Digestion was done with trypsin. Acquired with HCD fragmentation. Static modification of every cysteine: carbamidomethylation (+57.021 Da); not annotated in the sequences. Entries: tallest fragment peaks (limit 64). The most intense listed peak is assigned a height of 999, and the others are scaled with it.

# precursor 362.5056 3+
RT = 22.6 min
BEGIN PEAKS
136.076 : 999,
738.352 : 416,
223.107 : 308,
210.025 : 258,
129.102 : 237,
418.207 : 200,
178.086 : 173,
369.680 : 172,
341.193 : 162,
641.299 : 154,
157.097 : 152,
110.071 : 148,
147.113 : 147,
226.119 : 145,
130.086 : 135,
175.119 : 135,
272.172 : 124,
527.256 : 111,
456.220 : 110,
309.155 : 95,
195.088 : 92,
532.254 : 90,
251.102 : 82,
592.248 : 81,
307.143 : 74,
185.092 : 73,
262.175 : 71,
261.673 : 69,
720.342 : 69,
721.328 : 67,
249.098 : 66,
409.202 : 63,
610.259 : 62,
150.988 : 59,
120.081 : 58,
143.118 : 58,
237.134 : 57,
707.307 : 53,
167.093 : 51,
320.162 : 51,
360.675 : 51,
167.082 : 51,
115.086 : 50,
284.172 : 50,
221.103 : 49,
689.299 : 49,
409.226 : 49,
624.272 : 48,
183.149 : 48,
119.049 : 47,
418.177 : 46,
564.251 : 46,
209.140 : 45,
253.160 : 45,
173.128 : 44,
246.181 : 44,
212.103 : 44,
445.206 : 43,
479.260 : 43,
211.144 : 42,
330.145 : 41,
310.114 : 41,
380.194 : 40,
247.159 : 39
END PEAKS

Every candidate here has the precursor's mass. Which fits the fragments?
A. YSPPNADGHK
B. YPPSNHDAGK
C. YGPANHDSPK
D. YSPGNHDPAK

The answer is A.

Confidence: almost certain
Fragment ions: {"147.113": "y(1)", "284.172": "y(2)", "341.193": "y(3)", "456.220": "y(4)", "527.256": "y(5)", "641.299": "y(6)", "738.352": "y(7)", "369.680": "y(7)++", "418.207": "y(8)++", "251.102": "b(2)", "445.206": "b(4)", "129.102": "y(1)-H2O", "130.086": "y(1)-NH3", "624.272": "y(6)-NH3", "720.342": "y(7)-H2O", "721.328": "y(7)-NH3", "360.675": "y(7)-H2O++", "409.202": "y(8)-H2O++", "330.145": "b(3)-H2O", "223.107": "a(2)", "320.162": "a(3)", "157.097": "internal-SP-CO", "167.082": "internal-SP-H2O", "167.093": "internal-GH-CO", "185.092": "internal-SP", "195.088": "internal-GH", "212.103": "internal-PN", "309.155": "internal-PPN", "310.114": "internal-DGH", "380.194": "internal-PPNA", "592.248": "internal-PNADGH", "110.071": "Imm-H", "136.076": "Imm-Y"}